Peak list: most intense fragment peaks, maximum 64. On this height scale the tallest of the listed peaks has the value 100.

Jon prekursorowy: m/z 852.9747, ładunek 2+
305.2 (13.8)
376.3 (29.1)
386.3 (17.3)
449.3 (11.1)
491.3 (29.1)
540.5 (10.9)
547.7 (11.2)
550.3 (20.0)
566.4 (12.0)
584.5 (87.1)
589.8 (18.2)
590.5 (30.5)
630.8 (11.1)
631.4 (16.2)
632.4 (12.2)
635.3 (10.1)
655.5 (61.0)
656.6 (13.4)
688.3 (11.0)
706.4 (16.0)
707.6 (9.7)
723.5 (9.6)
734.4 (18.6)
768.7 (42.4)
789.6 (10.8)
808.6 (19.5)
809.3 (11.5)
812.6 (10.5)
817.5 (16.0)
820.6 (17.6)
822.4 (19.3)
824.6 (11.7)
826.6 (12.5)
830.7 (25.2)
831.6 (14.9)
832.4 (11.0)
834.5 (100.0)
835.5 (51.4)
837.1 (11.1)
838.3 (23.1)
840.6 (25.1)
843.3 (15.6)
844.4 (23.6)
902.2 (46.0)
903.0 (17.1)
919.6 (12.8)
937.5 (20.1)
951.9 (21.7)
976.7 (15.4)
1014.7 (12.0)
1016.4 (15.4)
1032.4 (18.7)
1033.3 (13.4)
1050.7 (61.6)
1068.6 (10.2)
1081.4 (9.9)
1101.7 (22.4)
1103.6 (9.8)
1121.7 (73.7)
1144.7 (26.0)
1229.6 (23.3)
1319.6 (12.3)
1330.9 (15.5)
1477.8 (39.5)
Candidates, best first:
1) KVFTQSFVLAPTPNR	confident
Elemental formula: C79H125N21O21
Monoisotopic mass: 1703.9359 Da
Precursor mass error: -0.6 ppm
Share of listed intensity explained: 39%
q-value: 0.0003
From protein: NTF2 domain-containing protein (Tb10.70.5500, Q38C20)
Residues: 111-125
Taxon: Trypanosoma brucei
Neutral mass: 1703.935 Da
Peak labels: 584.5 -> y5 | 1121.7 -> b10 | 1050.7 -> b9 | 655.5 -> y6 | 768.7 -> y7 | 1477.8 -> y13 | 1229.6 -> y11 | 838.3 -> b7 | 1101.7 -> y10 | 937.5 -> b8 | 820.6 -> b7-H2O | 386.3 -> y3 | 1330.9 -> y12 | 656.6 -> y6 isotope | 919.6 -> b8-H2O | 566.4 -> y5-H2O | 1014.7 -> y9 | 1103.6 -> b10-H2O

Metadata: Species sampled: Trypanosoma brucei. Sample conditions: material: bloodstream-form cells, affinity-purified protein complexes; extract: tandem affinity purification eluate. Protein digestion was performed with trypsin. Instrument: LTQ Orbitrap (fragmentation by CID). Expect fragment mass errors of up to 0.5 m/z.